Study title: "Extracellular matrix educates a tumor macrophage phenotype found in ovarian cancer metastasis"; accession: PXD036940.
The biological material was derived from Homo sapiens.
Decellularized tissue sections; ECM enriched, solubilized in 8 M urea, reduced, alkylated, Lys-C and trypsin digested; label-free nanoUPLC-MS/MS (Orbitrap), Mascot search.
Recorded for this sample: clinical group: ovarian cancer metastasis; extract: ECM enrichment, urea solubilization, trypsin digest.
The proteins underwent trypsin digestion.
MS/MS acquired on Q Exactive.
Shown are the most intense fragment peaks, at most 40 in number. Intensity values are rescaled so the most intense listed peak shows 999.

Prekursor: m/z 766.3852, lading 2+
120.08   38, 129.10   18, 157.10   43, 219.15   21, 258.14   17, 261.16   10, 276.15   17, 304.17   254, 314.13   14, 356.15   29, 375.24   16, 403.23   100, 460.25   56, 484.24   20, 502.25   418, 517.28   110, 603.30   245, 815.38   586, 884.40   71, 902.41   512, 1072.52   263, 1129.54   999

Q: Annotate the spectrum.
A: 1129.54 -> y(11) | 815.38 -> y(7) | 902.41 -> y(8) | 502.25 -> y(4) | 1072.52 -> y(10) | 304.17 -> b(2) | 603.30 -> y(5) | 517.28 -> b(5) | 403.23 -> b(3) | 884.40 -> y(8)-H2O | 460.25 -> b(4) | 157.10 -> b(1) | 120.08 -> imm(F) | 356.15 -> int. PEE | 484.24 -> y(4)-H2O | 129.10 -> a(1) | 258.14 -> y(2)-H2O | 276.15 -> y(2) | 375.24 -> a(3) | 314.13 -> int. PDT

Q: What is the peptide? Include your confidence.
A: (carb)-IFVGGLSPDTPEEK
Reliability: fairly high

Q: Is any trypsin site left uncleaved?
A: There are none.

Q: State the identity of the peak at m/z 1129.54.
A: You are looking at y(11) at m/z 1129.54, which corresponds to the last 11 residues (GGLSPDTPEEK), charge 1+.

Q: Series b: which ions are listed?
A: b1, b2, b3, b4 and b5.